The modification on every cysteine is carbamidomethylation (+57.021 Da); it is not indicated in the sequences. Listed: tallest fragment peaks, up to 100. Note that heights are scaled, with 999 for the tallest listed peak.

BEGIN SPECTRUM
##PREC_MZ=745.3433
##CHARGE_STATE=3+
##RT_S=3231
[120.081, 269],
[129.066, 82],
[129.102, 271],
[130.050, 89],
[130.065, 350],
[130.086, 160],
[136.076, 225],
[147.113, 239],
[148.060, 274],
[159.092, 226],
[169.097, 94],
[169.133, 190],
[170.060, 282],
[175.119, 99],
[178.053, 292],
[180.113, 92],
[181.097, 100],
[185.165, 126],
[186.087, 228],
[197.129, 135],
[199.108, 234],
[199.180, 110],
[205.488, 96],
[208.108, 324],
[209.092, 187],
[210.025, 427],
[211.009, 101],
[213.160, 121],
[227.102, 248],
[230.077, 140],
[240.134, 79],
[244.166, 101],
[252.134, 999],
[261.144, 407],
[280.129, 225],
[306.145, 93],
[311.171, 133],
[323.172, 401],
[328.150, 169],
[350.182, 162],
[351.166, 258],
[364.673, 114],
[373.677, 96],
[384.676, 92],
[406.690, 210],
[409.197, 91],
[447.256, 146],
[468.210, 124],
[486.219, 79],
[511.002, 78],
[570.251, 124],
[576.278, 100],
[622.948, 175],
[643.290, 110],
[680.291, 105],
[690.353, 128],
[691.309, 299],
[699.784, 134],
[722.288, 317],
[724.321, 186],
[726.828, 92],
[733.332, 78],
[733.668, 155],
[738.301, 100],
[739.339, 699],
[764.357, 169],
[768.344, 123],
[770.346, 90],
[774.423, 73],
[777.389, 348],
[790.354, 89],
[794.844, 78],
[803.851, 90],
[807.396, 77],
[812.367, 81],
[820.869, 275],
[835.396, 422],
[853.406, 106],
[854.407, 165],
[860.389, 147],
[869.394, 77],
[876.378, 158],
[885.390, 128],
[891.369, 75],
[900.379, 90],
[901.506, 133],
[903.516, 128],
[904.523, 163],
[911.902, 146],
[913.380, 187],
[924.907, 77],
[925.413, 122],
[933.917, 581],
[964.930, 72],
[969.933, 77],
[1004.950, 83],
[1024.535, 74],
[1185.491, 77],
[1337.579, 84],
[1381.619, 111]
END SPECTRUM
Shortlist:
1) QPAAPETSAPVNSGDPTTTILE and a calcium ion in place of two protons (+37.947 Da), position not fixed by the fragments (confidence 40%)
Annotation: 130.050 = y1-H2O, 148.060 = y1, 208.108 = b2-H2O, 209.092 = b2-NH3, 240.134 = int. PAA, 261.144 = y2, 280.129 = b3-NH3, 311.171 = int. PVN, 328.150 = int. PET, 350.182 = b4-H2O, 351.166 = b4-NH3, 486.219 = int. PETSA, 576.278 = b6-H2O, 739.339 = prec-H2O^3, 764.357 = b8-H2O, 774.423 = y7, 835.396 = b9-H2O, 853.406 = b9, 1185.491 = y11, 1381.619 = y13

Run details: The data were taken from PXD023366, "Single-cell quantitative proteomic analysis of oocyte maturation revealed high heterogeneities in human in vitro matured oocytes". Sampled organism(s): Homo sapiens. Sample conditions: material: oocyte (single cell); time: germinal vesicle stage; treatment: none (immature). The digesting enzyme was trypsin. Mass spectrometer Q Exactive HF, fragmentation HCD.